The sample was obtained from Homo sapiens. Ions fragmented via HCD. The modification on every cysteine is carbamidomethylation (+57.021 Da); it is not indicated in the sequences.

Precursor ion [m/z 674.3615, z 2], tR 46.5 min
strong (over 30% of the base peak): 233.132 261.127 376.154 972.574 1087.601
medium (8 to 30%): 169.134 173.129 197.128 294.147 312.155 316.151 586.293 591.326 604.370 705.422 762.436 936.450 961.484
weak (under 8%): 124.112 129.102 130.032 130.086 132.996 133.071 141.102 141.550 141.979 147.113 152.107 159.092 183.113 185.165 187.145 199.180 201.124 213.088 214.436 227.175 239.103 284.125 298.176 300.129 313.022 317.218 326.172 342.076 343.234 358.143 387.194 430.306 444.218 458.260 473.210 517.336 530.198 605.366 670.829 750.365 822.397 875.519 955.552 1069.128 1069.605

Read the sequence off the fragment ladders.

Precursor m/z = 674.3615, charge = 2+, neutral mass = 1346.708 Da.

y series (read from the C-terminus; start 19.018, water plus a proton):
y1 147.113: +128.095 = K
y3 317.218: +170.105 = a gap, perhaps A + V, or G + L/I
y4 430.306: +113.088 = L/I
y5 517.336: +87.030 = S
y6 604.370: +87.034 = S
y7 705.422: +101.052 = T
y8 762.436: +57.014 = G
y9 875.519: +113.083 = L/I
y10 972.574: +97.055 = P
y11 1087.601: +115.027 = D
Delta mass, final y ion to intact peptide (MH+): 260.11 = a gap, perhaps L/I + M(+15.99), or P + Y

b ladder as read from the N-terminus, with a proton (1.007) as the base:
b2 261.127: +260.120 = a gap, perhaps L/I + M(+15.99), or P + Y
b3 376.154: +115.027 = D
b4 473.210: +97.056 = P
b5 586.293: +113.083 = L/I

That gives [260.120]DPLGTSSL[170.105]K; these steps do not settle the rest. Leu and Ile weigh the same, so both are written L.

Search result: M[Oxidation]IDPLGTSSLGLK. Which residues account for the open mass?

Gap 260.120 -> M[Oxidation]I (260.119)
Gap 170.105 -> GL (170.106)
The whole peptide comes to 1346.712 Da, against 1346.708 measured.

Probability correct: 0.99
Peak assignments: 147.113 = y1 | 317.218 = y3 | 430.306 = y4 | 517.336 = y5 | 604.370 = y6 | 705.422 = y7 | 762.436 = y8 | 875.519 = y9 | 972.574 = y10 | 1087.601 = y11 | 261.127 = b2 | 376.154 = b3 | 473.210 = b4 | 586.293 = b5 | 129.102 = y1-H2O | 130.086 = y1-NH3 | 955.552 = y10-NH3 | 1069.605 = y11-H2O | 197.128 = b2-CH4SO | 312.155 = b3-CH4SO | 358.143 = b3-H2O | 233.132 = a2 | 173.129 = internal-SL-CO | 183.113 = internal-SL-H2O | 201.124 = internal-SL | 213.088 = internal-DP | 326.172 = internal-IDP